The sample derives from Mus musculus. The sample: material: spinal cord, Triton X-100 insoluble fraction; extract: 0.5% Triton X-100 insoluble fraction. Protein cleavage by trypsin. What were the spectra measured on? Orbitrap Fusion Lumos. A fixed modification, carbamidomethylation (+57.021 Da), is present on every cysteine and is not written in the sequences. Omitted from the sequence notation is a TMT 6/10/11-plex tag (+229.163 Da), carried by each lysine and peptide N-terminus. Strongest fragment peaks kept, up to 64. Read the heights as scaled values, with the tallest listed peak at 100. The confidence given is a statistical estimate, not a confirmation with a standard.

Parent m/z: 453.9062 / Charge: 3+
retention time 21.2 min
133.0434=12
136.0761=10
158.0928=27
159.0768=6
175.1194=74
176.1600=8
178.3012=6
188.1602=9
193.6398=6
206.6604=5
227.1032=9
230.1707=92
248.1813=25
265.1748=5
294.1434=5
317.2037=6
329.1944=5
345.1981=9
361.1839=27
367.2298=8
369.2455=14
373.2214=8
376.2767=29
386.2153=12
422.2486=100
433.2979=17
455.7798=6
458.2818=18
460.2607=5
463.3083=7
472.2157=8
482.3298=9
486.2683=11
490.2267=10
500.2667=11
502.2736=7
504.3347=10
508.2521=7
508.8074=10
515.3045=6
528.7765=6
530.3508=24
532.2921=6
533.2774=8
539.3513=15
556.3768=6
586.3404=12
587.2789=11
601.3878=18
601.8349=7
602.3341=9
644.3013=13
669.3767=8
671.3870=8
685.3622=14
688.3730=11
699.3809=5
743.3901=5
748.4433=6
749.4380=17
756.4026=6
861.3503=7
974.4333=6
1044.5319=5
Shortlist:
1) RLGCGPEGER (high)
PTMs: only the fixed ones
Molecular formula: C52[13C]4H95N18[15N]O18S
Mass error: +2.9 ppm
Intensity explained: 40%
Bonds covered: 9 of 9
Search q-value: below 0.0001
Observed mass: 1358.697 Da
Annotated peaks: C(cam) immonium at 133.0434 | y(1)-NH3 at 158.0928 | y(1) at 175.1194 | b(1)++ at 193.6398 | intact tag at 230.1707 | y(5)++ at 294.1434 | y(3) at 361.1839 | y(4)-H2O at 472.2157 | b(2)-NH3 at 482.3298 | y(4) at 490.2267 | b(7)++ at 500.2667 | b(8)++ at 528.7765 | b(3)-NH3 at 539.3513 | b(3) at 556.3768 | y(5) at 587.2789 | y(6) at 644.3013 | b(4)-NH3 at 699.3809 | b(5)-NH3 at 756.4026 | y(8) at 861.3503 | y(9) at 974.4333